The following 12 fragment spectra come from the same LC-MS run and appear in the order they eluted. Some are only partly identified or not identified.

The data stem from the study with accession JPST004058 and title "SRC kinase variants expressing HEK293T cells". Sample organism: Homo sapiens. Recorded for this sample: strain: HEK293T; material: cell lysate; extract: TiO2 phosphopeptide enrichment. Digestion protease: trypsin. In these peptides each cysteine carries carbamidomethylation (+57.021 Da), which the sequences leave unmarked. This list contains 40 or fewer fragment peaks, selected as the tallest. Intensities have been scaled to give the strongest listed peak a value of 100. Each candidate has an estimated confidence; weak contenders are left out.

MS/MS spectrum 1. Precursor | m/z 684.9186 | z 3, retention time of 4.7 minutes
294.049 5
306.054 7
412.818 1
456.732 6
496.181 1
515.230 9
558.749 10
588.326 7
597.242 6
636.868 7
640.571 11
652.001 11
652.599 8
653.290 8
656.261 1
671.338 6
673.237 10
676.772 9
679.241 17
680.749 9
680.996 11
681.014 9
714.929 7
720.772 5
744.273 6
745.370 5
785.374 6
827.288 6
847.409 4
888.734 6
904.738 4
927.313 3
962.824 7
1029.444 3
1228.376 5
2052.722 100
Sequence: DDSHS(+79.97)AEDSEDEKEDHK [30%]; else DDS(+79.97)HSAEDSEDEKEDHK [25%]; else DDSHSAEDS(+79.97)EDEKEDHK [5%]
The doubt is over which residue is modified.
Identified fragments under the best match:
294.049 5 n/a
306.054 7 n/a
412.818 1 n/a
456.732 6 n/a
496.181 1 n/a
515.230 9 y(8)++
558.749 10 y(9)++
588.326 7 n/a
597.242 6 n/a
636.868 7 n/a
640.571 11 n/a
652.001 11 n/a
652.599 8 n/a
653.290 8 n/a
656.261 1 n/a
671.338 6 n/a
673.237 10 n/a
676.772 9 n/a
679.241 17 parent-NH3+++
680.749 9 n/a
680.996 11 n/a
681.014 9 n/a
714.929 7 n/a
720.772 5 n/a
744.273 6 n/a
745.370 5 n/a
785.374 6 y(6)
827.288 6 n/a
847.409 4 n/a
888.734 6 n/a
904.738 4 n/a
927.313 3 n/a
962.824 7 n/a
1029.444 3 y(8)
1228.376 5 n/a
2052.722 100 parent

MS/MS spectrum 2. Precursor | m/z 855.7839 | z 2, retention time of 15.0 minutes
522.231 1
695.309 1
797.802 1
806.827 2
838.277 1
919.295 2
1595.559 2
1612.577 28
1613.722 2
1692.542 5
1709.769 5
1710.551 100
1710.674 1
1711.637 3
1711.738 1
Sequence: DHTVS(+79.97)GDEDY(+79.97)CPR [40%]; else DHT(+79.97)VSGDEDY(+79.97)CPR [15%]
The doubt is over which residue is modified.
Identified fragments under the best match:
522.231 1 b(5)-H3PO4
695.309 1 n/a
797.802 1 n/a
806.827 2 n/a
838.277 1 n/a
919.295 2 y(6)
1595.559 2 n/a
1612.577 28 n/a
1613.722 2 n/a
1692.542 5 n/a
1709.769 5 n/a
1710.551 100 parent
1710.674 1 n/a
1711.637 3 n/a
1711.738 1 n/a

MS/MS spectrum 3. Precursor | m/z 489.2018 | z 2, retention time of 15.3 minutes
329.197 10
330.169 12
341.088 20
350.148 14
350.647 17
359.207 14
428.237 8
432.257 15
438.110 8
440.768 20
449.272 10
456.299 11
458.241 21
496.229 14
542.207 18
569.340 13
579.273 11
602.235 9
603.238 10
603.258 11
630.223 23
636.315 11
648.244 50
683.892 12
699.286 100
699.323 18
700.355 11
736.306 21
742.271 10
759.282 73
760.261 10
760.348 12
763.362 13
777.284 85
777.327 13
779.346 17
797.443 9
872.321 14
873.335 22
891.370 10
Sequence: SLETY(+79.97)ER [75%]
Identified fragments:
329.197 10 n/a
330.169 12 b(3)
341.088 20 n/a
350.148 14 n/a
350.647 17 n/a
359.207 14 n/a
428.237 8 n/a
432.257 15 n/a
438.110 8 n/a
440.768 20 n/a
449.272 10 n/a
456.299 11 n/a
458.241 21 n/a
496.229 14 n/a
542.207 18 n/a
569.340 13 n/a
579.273 11 n/a
602.235 9 n/a
603.238 10 n/a
603.258 11 n/a
630.223 23 y(4)-H2O
636.315 11 n/a
648.244 50 y(4)
683.892 12 n/a
699.286 100 n/a
699.323 18 n/a
700.355 11 n/a
736.306 21 n/a
742.271 10 n/a
759.282 73 y(5)-H2O
760.261 10 y(5)-NH3
760.348 12 n/a
763.362 13 n/a
777.284 85 y(5)
777.327 13 n/a
779.346 17 n/a
797.443 9 n/a
872.321 14 n/a
873.335 22 y(6)-NH3
891.370 10 n/a

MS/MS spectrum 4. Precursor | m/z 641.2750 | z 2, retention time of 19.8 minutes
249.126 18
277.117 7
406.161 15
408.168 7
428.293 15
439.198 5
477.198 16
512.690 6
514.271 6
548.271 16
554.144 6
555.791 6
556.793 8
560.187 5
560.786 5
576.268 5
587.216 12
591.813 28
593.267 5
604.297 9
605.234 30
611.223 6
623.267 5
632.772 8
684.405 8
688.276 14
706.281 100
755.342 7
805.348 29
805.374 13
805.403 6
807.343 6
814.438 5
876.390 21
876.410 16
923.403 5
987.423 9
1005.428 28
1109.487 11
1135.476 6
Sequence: FEEAVTSY(+79.97)QK [99%]
Modified residues: phosphorylation on Y8; Protein match: Small glutamine-rich tetratricopeptide repeat-containing protein beta (SGTB, Q96EQ0); Organism: Homo sapiens
Identified fragments:
249.126 18 a(2)
277.117 7 b(2)
406.161 15 b(3)
408.168 7 n/a
428.293 15 n/a
439.198 5 n/a
477.198 16 b(4)
512.690 6 n/a
514.271 6 n/a
548.271 16 a(5)
554.144 6 n/a
555.791 6 n/a
556.793 8 n/a
560.187 5 n/a
560.786 5 n/a
576.268 5 b(5)
587.216 12 n/a
591.813 28 n/a
593.267 5 n/a
604.297 9 n/a
605.234 30 y(4)
611.223 6 n/a
623.267 5 n/a
632.772 8 n/a
684.405 8 n/a
688.276 14 y(5)-H2O
706.281 100 y(5)
755.342 7 n/a
805.348 29 y(6)
805.374 13 n/a
805.403 6 n/a
807.343 6 n/a
814.438 5 n/a
876.390 21 y(7)
876.410 16 n/a
923.403 5 n/a
987.423 9 y(8)-H2O
1005.428 28 y(8)
1109.487 11 n/a
1135.476 6 n/a

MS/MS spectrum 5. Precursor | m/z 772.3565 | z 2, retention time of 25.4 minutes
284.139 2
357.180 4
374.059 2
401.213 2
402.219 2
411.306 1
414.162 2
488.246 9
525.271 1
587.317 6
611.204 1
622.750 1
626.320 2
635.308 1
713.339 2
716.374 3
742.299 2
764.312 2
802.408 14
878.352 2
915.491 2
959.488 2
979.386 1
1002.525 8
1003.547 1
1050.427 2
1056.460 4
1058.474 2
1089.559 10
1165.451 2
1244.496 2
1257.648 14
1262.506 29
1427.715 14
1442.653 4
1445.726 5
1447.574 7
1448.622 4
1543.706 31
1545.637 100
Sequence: TSS(+79.97)VSSISQVSPER [90%]; else TS(+79.97)SVSSISQVSPER [5%]
The doubt is over which residue is modified.
Modified residues: phosphorylation on S3; Protein match: Phosphatidylinositol 4-kinase alpha (PI4KA, P42356); Organism: Homo sapiens
Identified fragments under the best match:
284.139 2 n/a
357.180 4 b(4)-H3PO4
374.059 2 n/a
401.213 2 y(3)
402.219 2 n/a
411.306 1 n/a
414.162 2 n/a
488.246 9 y(4)
525.271 1 n/a
587.317 6 y(5)
611.204 1 b(6)-H2O
622.750 1 n/a
626.320 2 n/a
635.308 1 n/a
713.339 2 n/a
716.374 3 n/a
742.299 2 b(7)
764.312 2 n/a
802.408 14 y(7)
878.352 2 n/a
915.491 2 y(8)
959.488 2 n/a
979.386 1 n/a
1002.525 8 y(9)
1003.547 1 n/a
1050.427 2 n/a
1056.460 4 b(10)
1058.474 2 n/a
1089.559 10 y(10)
1165.451 2 n/a
1244.496 2 n/a
1257.648 14 y(12)-H3PO4
1262.506 29 n/a
1427.715 14 n/a
1442.653 4 y(13)
1445.726 5 n/a
1447.574 7 n/a
1448.622 4 n/a
1543.706 31 parent
1545.637 100 n/a

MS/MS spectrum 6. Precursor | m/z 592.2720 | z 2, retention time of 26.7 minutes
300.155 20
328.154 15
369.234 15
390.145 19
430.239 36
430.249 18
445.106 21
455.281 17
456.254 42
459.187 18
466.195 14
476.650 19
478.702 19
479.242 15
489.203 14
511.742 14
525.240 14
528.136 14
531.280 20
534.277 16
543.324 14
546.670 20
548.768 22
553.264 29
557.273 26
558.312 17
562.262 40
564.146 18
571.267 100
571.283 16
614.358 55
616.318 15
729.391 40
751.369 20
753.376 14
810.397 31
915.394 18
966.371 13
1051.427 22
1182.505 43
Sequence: SSS(+79.97)LDALGPTR [50%]; else SS(+79.97)SLDALGPTR [30%]; else S(+79.97)SSLDALGPTR [20%]
The doubt is over which residue is modified.
Protein match: Uncharacterized protein C1orf198 (C1orf198, Q9H425); Organism: Homo sapiens
Identified fragments under the best match:
300.155 20 internal LDA
328.154 15 n/a
369.234 15 n/a
390.145 19 n/a
430.239 36 y(4)
430.249 18 n/a
445.106 21 n/a
455.281 17 n/a
456.254 42 y(9)-H3PO4++
459.187 18 n/a
466.195 14 n/a
476.650 19 n/a
478.702 19 n/a
479.242 15 n/a
489.203 14 n/a
511.742 14 n/a
525.240 14 n/a
528.136 14 n/a
531.280 20 n/a
534.277 16 n/a
543.324 14 y(5)
546.670 20 n/a
548.768 22 n/a
553.264 29 n/a
557.273 26 n/a
558.312 17 n/a
562.262 40 n/a
564.146 18 n/a
571.267 100 n/a
571.283 16 n/a
614.358 55 y(6)
616.318 15 n/a
729.391 40 y(7)
751.369 20 n/a
753.376 14 n/a
810.397 31 b(9)-H3PO4
915.394 18 n/a
966.371 13 n/a
1051.427 22 n/a
1182.505 43 n/a

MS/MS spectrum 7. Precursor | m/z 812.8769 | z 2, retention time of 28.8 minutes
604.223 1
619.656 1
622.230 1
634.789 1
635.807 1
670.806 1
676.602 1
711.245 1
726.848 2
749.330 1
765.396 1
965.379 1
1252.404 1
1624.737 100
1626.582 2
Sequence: GDIAHIY(+79.97)DIQTGNK [60%]
Identified fragments:
604.223 1 n/a
619.656 1 n/a
622.230 1 n/a
634.789 1 y(10)++
635.807 1 n/a
670.806 1 n/a
676.602 1 n/a
711.245 1 n/a
726.848 2 y(12)++
749.330 1 n/a
765.396 1 n/a
965.379 1 b(8)
1252.404 1 n/a
1624.737 100 parent
1626.582 2 n/a

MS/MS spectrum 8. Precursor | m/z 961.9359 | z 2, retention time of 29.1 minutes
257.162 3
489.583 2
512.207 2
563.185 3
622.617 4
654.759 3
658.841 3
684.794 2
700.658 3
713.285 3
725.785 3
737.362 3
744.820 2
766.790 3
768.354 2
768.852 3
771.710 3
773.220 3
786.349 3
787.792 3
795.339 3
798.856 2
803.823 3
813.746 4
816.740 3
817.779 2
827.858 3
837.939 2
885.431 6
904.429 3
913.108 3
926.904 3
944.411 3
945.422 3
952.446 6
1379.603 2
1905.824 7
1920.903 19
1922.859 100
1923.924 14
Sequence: QAGAPGGSSGSGGSPELS(+79.97)ALR [35%]; else QAGAPGGSSGSGGS(+79.97)PELSALR [25%]; else T(+79.97)GSSSSILSASSESSEKAK [15%]
Identified fragments under the best match:
257.162 3 n/a
489.583 2 n/a
512.207 2 n/a
563.185 3 n/a
622.617 4 n/a
654.759 3 n/a
658.841 3 n/a
684.794 2 n/a
700.658 3 n/a
713.285 3 n/a
725.785 3 n/a
737.362 3 n/a
744.820 2 n/a
766.790 3 n/a
768.354 2 y(6)
768.852 3 n/a
771.710 3 n/a
773.220 3 n/a
786.349 3 n/a
787.792 3 n/a
795.339 3 n/a
798.856 2 n/a
803.823 3 n/a
813.746 4 n/a
816.740 3 n/a
817.779 2 n/a
827.858 3 n/a
837.939 2 n/a
885.431 6 n/a
904.429 3 n/a
913.108 3 n/a
926.904 3 n/a
944.411 3 n/a
945.422 3 n/a
952.446 6 y(8)
1379.603 2 b(17)-H2O
1905.824 7 n/a
1920.903 19 n/a
1922.859 100 parent
1923.924 14 n/a

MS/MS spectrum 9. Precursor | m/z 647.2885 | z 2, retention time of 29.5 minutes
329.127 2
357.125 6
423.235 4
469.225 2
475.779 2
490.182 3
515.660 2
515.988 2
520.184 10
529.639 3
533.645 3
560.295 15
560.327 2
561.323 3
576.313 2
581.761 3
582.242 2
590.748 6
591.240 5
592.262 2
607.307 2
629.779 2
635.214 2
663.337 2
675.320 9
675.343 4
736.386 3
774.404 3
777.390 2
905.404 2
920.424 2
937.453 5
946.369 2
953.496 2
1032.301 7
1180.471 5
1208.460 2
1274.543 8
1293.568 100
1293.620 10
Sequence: IY(+79.97)YVDHFTR [99%]
Modified residues: phosphorylation on Y2; Protein match: E3 ubiquitin-protein ligase Itchy homolog (ITCH, Q96J02); Organism: Homo sapiens
Identified fragments:
329.127 2 a(2)
357.125 6 b(2)
423.235 4 y(3)
469.225 2 y(7)++
475.779 2 n/a
490.182 3 n/a
515.660 2 n/a
515.988 2 n/a
520.184 10 b(3)
529.639 3 n/a
533.645 3 n/a
560.295 15 y(4)
560.327 2 n/a
561.323 3 n/a
576.313 2 n/a
581.761 3 n/a
582.242 2 y(8)-NH3++
590.748 6 y(8)++
591.240 5 n/a
592.262 2 n/a
607.307 2 n/a
629.779 2 n/a
635.214 2 n/a
663.337 2 n/a
675.320 9 y(5)
675.343 4 n/a
736.386 3 n/a
774.404 3 y(6)
777.390 2 n/a
905.404 2 n/a
920.424 2 y(7)-NH3
937.453 5 y(7)
946.369 2 n/a
953.496 2 n/a
1032.301 7 n/a
1180.471 5 y(8)
1208.460 2 n/a
1274.543 8 n/a
1293.568 100 parent
1293.620 10 n/a

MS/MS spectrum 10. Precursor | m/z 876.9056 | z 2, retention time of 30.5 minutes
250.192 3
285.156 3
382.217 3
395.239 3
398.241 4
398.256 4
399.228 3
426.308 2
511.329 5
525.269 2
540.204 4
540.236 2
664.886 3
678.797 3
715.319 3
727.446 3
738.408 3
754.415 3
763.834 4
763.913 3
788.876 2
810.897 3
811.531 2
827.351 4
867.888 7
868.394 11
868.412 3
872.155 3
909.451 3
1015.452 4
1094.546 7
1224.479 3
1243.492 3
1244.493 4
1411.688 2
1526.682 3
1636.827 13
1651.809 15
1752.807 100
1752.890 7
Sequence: VQGLLENGDSVTS(+79.97)PEK [85%]
Modified residues: phosphorylation on S13; Protein match: Lysine-specific demethylase 5C (KDM5C, P41229); Organism: Homo sapiens
Identified fragments:
250.192 3 n/a
285.156 3 b(3)
382.217 3 n/a
395.239 3 n/a
398.241 4 b(4)
398.256 4 n/a
399.228 3 n/a
426.308 2 n/a
511.329 5 b(5)
525.269 2 n/a
540.204 4 y(4)
540.236 2 n/a
664.886 3 n/a
678.797 3 n/a
715.319 3 n/a
727.446 3 n/a
738.408 3 n/a
754.415 3 b(7)
763.834 4 n/a
763.913 3 n/a
788.876 2 n/a
810.897 3 n/a
811.531 2 n/a
827.351 4 y(7)
867.888 7 parent-H2O++
868.394 11 parent-NH3++
868.412 3 n/a
872.155 3 n/a
909.451 3 n/a
1015.452 4 y(10)-H3PO4
1094.546 7 b(11)-H2O
1224.479 3 y(11)-H2O
1243.492 3 n/a
1244.493 4 n/a
1411.688 2 n/a
1526.682 3 n/a
1636.827 13 n/a
1651.809 15 n/a
1752.807 100 parent
1752.890 7 n/a

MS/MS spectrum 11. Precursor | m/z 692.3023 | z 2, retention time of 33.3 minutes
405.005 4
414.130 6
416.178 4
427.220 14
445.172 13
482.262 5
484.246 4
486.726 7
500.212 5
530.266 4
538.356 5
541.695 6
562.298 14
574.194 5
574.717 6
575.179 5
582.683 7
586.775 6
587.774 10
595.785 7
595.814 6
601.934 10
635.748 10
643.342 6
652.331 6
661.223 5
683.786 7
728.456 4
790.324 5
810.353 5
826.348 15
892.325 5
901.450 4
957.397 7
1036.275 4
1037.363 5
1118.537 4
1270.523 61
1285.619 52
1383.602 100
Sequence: IPSEMPS(+79.97)PNFGK [90%]
Modified residues: phosphorylation on S7; Protein match: Sodium-dependent neutral amino acid transporter B(0)AT2 (SLC6A15, Q9H2J7); Organism: Homo sapiens
Identified fragments:
405.005 4 n/a
414.130 6 n/a
416.178 4 n/a
427.220 14 b(4)
445.172 13 n/a
482.262 5 n/a
484.246 4 n/a
486.726 7 n/a
500.212 5 n/a
530.266 4 n/a
538.356 5 n/a
541.695 6 n/a
562.298 14 y(5)
574.194 5 n/a
574.717 6 n/a
575.179 5 n/a
582.683 7 n/a
586.775 6 y(11)-H3PO4++
587.774 10 n/a
595.785 7 n/a
595.814 6 n/a
601.934 10 n/a
635.748 10 n/a
643.342 6 n/a
652.331 6 n/a
661.223 5 n/a
683.786 7 parent-NH3++
728.456 4 n/a
790.324 5 n/a
810.353 5 n/a
826.348 15 y(7)
892.325 5 n/a
901.450 4 n/a
957.397 7 y(8)
1036.275 4 n/a
1037.363 5 n/a
1118.537 4 n/a
1270.523 61 y(11)
1285.619 52 n/a
1383.602 100 parent

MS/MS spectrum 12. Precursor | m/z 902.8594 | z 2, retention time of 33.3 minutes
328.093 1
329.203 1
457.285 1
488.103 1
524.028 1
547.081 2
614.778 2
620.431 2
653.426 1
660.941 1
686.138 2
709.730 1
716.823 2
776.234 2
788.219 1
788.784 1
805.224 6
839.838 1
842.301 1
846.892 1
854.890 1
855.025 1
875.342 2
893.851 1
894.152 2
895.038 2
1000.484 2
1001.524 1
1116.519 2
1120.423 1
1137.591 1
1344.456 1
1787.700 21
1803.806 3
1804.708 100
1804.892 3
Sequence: EY(+79.97)WMDPEGEMKPGR [60%]
Identified fragments:
328.093 1 n/a
329.203 1 n/a
457.285 1 y(4)
488.103 1 n/a
524.028 1 n/a
547.081 2 n/a
614.778 2 y(11)-H2O++
620.431 2 n/a
653.426 1 n/a
660.941 1 n/a
686.138 2 n/a
709.730 1 n/a
716.823 2 y(12)++
776.234 2 n/a
788.219 1 n/a
788.784 1 n/a
805.224 6 b(5)
839.838 1 n/a
842.301 1 n/a
846.892 1 n/a
854.890 1 n/a
855.025 1 n/a
875.342 2 n/a
893.851 1 parent-H2O++
894.152 2 n/a
895.038 2 n/a
1000.484 2 y(9)
1001.524 1 n/a
1116.519 2 n/a
1120.423 1 n/a
1137.591 1 n/a
1344.456 1 n/a
1787.700 21 n/a
1803.806 3 n/a
1804.708 100 parent
1804.892 3 n/a